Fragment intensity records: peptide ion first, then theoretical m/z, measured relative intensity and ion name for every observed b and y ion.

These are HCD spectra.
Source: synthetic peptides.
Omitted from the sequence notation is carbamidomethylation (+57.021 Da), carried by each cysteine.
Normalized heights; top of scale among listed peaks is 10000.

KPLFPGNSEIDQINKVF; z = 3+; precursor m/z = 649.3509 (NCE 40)
-----
    166.0863:10000 <y1>
    197.1284:1067 <y3^2>
    226.1550:1733 <b2>
    265.1547:933 <y2>
    339.2391:1867 <b3>
    377.7159:133 <b7^2>
    393.2496:1200 <y3>
    421.2320:533 <b8^2>
    485.7533:400 <b9^2>
    486.3075:7331 <b4>
    507.2926:933 <y4>
    542.2953:133 <b10^2>
    583.3602:533 <b5>
    599.8088:133 <b11^2>
    620.3766:400 <y5>
    640.3817:933 <b6>
    748.4352:267 <y6>
    754.4246:1333 <b7>
    863.4622:400 <y7>
    970.4993:2401 <b9>
    1083.5834:400 <b10>
    1198.6102:267 <b11>
-----

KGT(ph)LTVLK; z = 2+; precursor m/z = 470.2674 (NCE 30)
-----
    147.1128:10000 <y1>
    186.1237:3000 <b2>
    260.1969:4700 <y2>
    359.2653:1200 <y3>
    367.1377:700 <b3>
    460.3130:700 <y4>
    573.3970:2300 <y5>
    581.2695:700 <b5>
    680.3379:2600 <b6>
    793.4219:1801 <b7>
    811.4325:1300 <y7>
-----

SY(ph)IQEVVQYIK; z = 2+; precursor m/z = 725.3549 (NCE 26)
-----
    147.1128:1400 <y1>
    260.1969:800 <y2>
    331.0690:10000 <b2>
    423.2602:1500 <y3>
    444.1530:4600 <b3>
    551.3188:2400 <y4>
    560.3240:500 <y9^2>
    572.2116:2200 <b4>
    650.3872:4299 <y5>
    701.2542:1700 <b5>
    749.4556:3601 <y6>
    800.3226:1400 <b6>
    878.4982:5601 <y7>
    899.3911:700 <b7>
    1006.5568:5601 <y8>
    1027.4496:400 <b8>
    1119.6409:4399 <y9>
    1190.5129:500 <b9>
    1303.5970:300 <b10>
-----

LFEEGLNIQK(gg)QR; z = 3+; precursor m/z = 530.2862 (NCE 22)
-----
    175.1190:200 <y1>
    261.1598:2500 <b2>
    303.1775:500 <y2>
    337.1906:200 <y4^2>
    390.2024:400 <b3>
    393.7327:400 <y5^2>
    450.7541:400 <y6^2>
    507.2962:200 <y7^2>
    519.2449:200 <b4>
    535.8069:1300 <y8^2>
    545.3154:1200 <y3>
    576.2664:200 <b5>
    600.3282:1600 <y9^2>
    664.8495:10000 <y10^2>
    673.3740:1600 <y4>
    689.3505:300 <b6>
    738.3837:3799 <y11^2>
    786.4581:400 <y5>
    803.3934:800 <b7>
    900.5010:500 <y6>
    916.4775:100 <b8>
-----

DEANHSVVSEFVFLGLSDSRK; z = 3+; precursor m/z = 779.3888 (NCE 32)
-----
    147.1128:700 <y1>
    245.0768:600 <b2>
    381.7089:900 <y7^2>
    390.2459:2600 <y3>
    426.6960:300 <b8^2>
    438.2509:800 <y8^2>
    470.2120:100 <b9^2>
    505.2729:600 <y4>
    511.7851:900 <y9^2>
    534.7333:1200 <b10^2>
    567.2158:500 <b5>
    592.3049:2200 <y5>
    608.2675:1700 <b11^2>
    634.8535:200 <y11^2>
    654.2478:700 <b6>
    657.8017:1000 <b12^2>
    705.3890:1500 <y6>
    731.3359:300 <b13^2>
    753.3162:1500 <b7>
    762.4105:10000 <y7>
    792.4250:300 <y14^2>
    852.3846:1899 <b8>
    875.4945:4299 <y8>
    885.4753:500 <y16^2>
    939.4166:500 <b9>
    954.0047:200 <y17^2>
    1022.5629:4299 <y9>
    1068.4592:3401 <b10>
    1121.6313:1100 <y10>
    1215.5277:3401 <b11>
    1268.6997:400 <y11>
    1314.5961:2000 <b12>
    1461.6644:600 <b13>
-----

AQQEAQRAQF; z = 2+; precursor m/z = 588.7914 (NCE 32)
-----
    166.0863:1200 <y1>
    200.1030:5200 <b2>
    294.1448:500 <y2>
    328.1616:1000 <b3>
    406.7041:600 <b7^2>
    521.2831:1400 <y4>
    649.3416:2000 <y5>
    720.3787:5098 <y6>
    812.4009:1700 <b7>
    849.4213:5698 <y7>
    883.4380:900 <b8>
    977.4799:10000 <y8>
-----